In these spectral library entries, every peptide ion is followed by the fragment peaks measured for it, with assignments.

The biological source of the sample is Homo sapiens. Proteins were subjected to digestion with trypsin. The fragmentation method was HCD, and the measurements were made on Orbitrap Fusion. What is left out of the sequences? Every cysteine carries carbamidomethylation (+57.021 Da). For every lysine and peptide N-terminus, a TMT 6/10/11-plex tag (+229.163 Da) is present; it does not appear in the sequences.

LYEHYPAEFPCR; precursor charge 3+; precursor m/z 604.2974
120.080 10 immonium F
133.043 11 immonium C(cam)
136.075 68 immonium Y
141.102 16
169.097 14
175.119 18 y1
226.270 38
230.115 6
230.170 64 intact tag
238.159 5
241.082 6
242.150 11
248.180 12
298.139 13 int(PAE)
315.259 6 a1
321.177 9
333.177 9
343.254 17 b1
363.710 8
372.171 5
372.715 10
376.275 56
386.714 36 b4++
404.233 10
415.174 20 y3-NH3
432.199 7 y3
439.209 6
452.721 8
475.310 7
487.307 8
503.298 21
504.308 5
505.317 41
571.894 6
572.322 15
579.271 21 y4
580.266 6
590.333 28
607.363 25 a3
635.357 100 b3
647.350 5
649.371 13
659.354 56
665.348 54
677.366 82
708.313 16 y5
730.420 7
744.421 20 a4
748.440 18
758.425 19
759.439 5
772.418 26 b4
776.434 66
779.358 20
780.343 10
794.390 42
876.403 58 y7
889.519 15
905.421 15
907.480 9
922.449 13
935.455 5
1051.589 6
1052.616 7
Assignment confidence: 99%

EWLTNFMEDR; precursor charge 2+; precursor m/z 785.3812
120.080 42 immonium F
132.282 6
136.076 13
145.123 5
150.120 5
150.505 5
155.081 6
158.092 16 y1-NH3
159.091 16 immonium W
175.118 100 y1
188.160 12
226.278 56
230.169 90 intact tag
248.180 35
272.173 6
273.119 13 y2-NH3
290.144 35 y2
304.846 6
327.199 6
331.215 37 a1
357.956 5
358.210 6
359.212 62 b1
363.164 7 int(TNF)
376.275 16
402.158 6 y3-NH3
441.982 5
487.309 7
515.303 14
517.296 14 a2
545.291 39 b2
546.303 7
550.221 9 y4
559.330 10
577.347 6
628.386 7
630.381 8 a3
658.377 29 b3
672.406 10
715.406 6
741.415 9 b4-H2O
757.430 8
759.415 14 b4
814.449 16
873.468 38 b5
900.361 9
912.384 18 y7
992.538 8 a6
1020.525 13 b6
1025.463 19 y8
1211.559 31 y9
1395.628 14 b9
1396.596 11
1411.639 16
1412.644 45
1413.630 38
Assignment confidence: 99%

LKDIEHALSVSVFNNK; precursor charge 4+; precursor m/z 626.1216
120.080 89 immonium F
120.091 7
136.075 17
183.149 10
187.108 6 int(SV)
201.123 8 int(LS)
211.144 10
226.249 10
226.280 26
229.167 7
230.169 77 intact tag
256.129 7
315.258 16 a1
342.251 7
343.253 30 b1
376.275 65 y1
389.580 8
389.910 9
398.912 92 b6+++
408.272 29 b3++
422.592 43 b7+++
433.299 6
439.231 11
450.953 7
456.339 13
460.284 13 b8+++
464.813 8 b4++
473.328 41
479.309 29
480.311 60
483.294 43
489.295 18 b9+++
489.371 7
489.966 11
490.316 34 y2
506.982 8
515.338 10
528.834 12
529.335 100 b5++
539.335 16
545.324 15
549.784 8
550.282 10
555.402 11
583.870 24
587.335 14 y3-NH3
597.865 71 b6++
599.393 19
604.359 43 y3
615.326 8
618.876 8
633.382 73 b7++
634.376 18
689.926 28 b8++
717.318 9
724.438 28 b9-H2O++
733.438 9 b9++
733.945 11 b9++ M+1
734.414 12
751.429 33 y4
774.457 7 b10-NH3++
817.484 15 b11-H2O++
817.986 18 b11-NH3++
1057.659 11 b5
Assignment confidence: 99%

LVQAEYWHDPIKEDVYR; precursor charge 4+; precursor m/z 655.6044
120.080 19
136.075 73 immonium Y
159.091 67 immonium W
175.119 26 y1
181.108 6
226.270 8
230.170 52 intact tag
253.093 27 int(HD)
287.681 6
315.259 6 a1
320.124 8
336.760 6
343.254 19 b1
376.275 24
408.272 31
414.788 8
428.806 8
437.250 22 y3
439.172 6 int(WHD)
442.322 23 b2
465.310 10
479.309 17
485.346 9
489.804 22
511.325 20
525.322 65
549.867 20
552.276 6 y4
562.356 8
570.380 27 b3
574.356 6
584.374 7
584.859 49
598.857 48
614.845 8
615.876 8
624.859 100 y8++
629.878 18
641.415 29 b4
643.395 6
649.061 63
664.402 6
673.396 7
682.374 19 y9++
698.906 7
707.908 10
742.467 10 a5
750.905 15 y10++
770.459 58 b5
774.470 10
812.469 14 int(PIKED)
889.503 9
894.036 5
894.530 18
895.027 23
905.527 10 a6
933.524 30 b6
1049.643 10
1074.583 5
1091.593 16
1094.598 10
1119.606 8 b7
1196.703 6
1248.715 14 y8
Assignment confidence: 99%